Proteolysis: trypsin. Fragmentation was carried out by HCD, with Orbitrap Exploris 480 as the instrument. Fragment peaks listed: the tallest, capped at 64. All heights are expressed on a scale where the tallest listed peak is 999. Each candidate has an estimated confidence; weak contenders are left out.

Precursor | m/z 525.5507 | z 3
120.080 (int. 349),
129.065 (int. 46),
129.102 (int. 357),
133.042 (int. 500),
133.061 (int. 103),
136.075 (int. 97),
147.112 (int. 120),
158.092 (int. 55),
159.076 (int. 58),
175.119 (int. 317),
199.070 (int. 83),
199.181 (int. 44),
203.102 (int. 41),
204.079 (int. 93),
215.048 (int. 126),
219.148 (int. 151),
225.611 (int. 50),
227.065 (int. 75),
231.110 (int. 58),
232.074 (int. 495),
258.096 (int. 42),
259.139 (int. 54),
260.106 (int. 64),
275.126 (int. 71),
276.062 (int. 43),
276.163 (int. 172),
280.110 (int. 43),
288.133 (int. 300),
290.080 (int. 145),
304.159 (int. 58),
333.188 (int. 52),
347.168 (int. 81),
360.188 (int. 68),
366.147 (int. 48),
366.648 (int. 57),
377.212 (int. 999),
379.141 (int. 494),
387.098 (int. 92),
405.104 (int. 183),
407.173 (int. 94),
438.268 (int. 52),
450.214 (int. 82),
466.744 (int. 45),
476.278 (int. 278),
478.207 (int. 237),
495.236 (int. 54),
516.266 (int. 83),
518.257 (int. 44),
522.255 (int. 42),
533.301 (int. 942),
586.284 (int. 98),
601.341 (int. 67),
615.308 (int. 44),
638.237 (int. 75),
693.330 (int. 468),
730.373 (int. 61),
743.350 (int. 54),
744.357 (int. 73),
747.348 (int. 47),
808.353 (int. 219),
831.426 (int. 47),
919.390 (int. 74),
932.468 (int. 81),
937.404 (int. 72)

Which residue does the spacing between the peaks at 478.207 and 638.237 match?
The gap amounts to 160.030; the matching residue is cysteine (C) with carbamidomethylation at residue mass 160.031.

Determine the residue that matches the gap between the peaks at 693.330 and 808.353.
The spacing comes out at 115.023. That corresponds to aspartate (D), residue mass 115.027.

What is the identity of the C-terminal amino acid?
R, arginine.

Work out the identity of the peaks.
- 377.212: y3
- 533.301: y5
- 133.042: C(cam) immonium
- 232.074: b2
- 379.141: b3
- 693.330: y6
- 120.080: F immonium
- 175.119: y1
- 476.278: y4
- 478.207: b4
- 808.353: y7
- 405.104: internal-C(cam)ED
- 276.163: y2
- 290.080: internal-C(cam)E
- 407.173: internal-C(cam)FV
- 204.079: a2
- 450.214: a4
- 347.168: y6²⁺
- 638.237: b5
- 919.390: y8-H2O
- 937.404: y8
- 360.188: y3-NH3
- 260.106: internal-VC(cam)
- 158.092: y1-NH3
- 259.139: y2-NH3
- 276.062: internal-DC(cam)
- 203.102: internal-TT

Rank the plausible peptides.
  AC(cam)FVC(cam)EDC(cam)GVTTR (99%)

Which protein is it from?
DNA replication licensing factor mcm-6 (mcm-6, P34647), residues 153 to 165.